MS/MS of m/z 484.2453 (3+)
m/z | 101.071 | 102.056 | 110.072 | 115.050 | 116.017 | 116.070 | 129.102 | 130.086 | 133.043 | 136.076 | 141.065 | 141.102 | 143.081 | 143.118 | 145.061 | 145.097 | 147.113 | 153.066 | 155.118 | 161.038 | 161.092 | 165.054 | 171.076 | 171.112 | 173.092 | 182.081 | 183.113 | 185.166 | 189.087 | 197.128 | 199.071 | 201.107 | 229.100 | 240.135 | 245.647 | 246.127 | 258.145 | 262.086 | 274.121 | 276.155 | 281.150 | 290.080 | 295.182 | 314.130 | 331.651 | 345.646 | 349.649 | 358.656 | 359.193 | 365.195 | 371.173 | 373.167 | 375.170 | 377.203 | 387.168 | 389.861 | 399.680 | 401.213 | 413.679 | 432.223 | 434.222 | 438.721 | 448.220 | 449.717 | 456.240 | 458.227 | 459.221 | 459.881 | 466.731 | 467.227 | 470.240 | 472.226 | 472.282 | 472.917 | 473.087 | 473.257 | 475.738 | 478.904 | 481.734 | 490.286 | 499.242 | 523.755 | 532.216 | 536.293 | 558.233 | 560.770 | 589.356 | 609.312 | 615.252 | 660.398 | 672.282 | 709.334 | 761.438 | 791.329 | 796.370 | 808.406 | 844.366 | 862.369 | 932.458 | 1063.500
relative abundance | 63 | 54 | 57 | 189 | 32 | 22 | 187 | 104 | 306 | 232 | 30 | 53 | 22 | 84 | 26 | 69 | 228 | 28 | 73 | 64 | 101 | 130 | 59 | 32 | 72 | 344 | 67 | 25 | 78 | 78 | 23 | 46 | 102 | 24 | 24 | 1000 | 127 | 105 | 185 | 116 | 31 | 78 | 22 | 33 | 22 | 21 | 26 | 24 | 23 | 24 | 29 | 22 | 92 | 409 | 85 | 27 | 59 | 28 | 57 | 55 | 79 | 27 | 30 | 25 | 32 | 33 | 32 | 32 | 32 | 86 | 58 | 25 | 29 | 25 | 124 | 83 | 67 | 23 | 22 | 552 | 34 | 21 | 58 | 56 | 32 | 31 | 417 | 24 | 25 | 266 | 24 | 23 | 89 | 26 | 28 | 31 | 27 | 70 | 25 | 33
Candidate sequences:
1. C[+57.0215]EK[+114.0429]GTTAVLTEK (very strong)
Modifications: carbamidomethylation on C1 and a diglycine remnant of ubiquitin on K3; Molecular formula: C59H103N17O23S; Monoisotopic mass: 1449.7133 Da; Cleavages seen: 9 of 11; Species: Mus musculus; Measured neutral mass: 1449.714 Da; Stretches of unproven order: C1-E2, G4-T5
Explained peaks: 102.056 immonium E, 129.102 y1-H2O, 130.086 y1-NH3, 133.043 a1, 147.113 y1, 245.647 y4++, 258.145 y2-H2O, 262.086 a2, 276.155 y2, 290.080 b2, 295.182 y5++, 345.646 b5++, 359.193 y3-H2O, 377.203 y3, 387.168 b6-H2O++, 401.213 internal K[+114.0429]GT, 472.282 y4-H2O, 473.257 y4-NH3, 490.286 y4, 532.216 b3, 589.356 y5, 660.398 y6, 672.282 b5-H2O, 761.438 y7, 791.329 b6, 844.366 b7-H2O, 862.369 b7

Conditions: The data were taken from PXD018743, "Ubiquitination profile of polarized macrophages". Sample species: Mus musculus. The study profiles protein ubiquitination in mouse macrophages polarized by different stimuli. Macrophages treated with PBS (control), LPS (pro-inflammatory) or IL-4 (alternative stimulation) were subjected to ubiquitin-remnant (K-ε-GG) peptide enrichment and label-free LC-MS/MS, one run per condition. Sample conditions: material: macrophages; treatment: vehicle (PBS); extract: K-ε-GG ubiquitin remnant peptide enrichment. The digestion used trypsin. MS instrument: Q Exactive | fragmentation: HCD.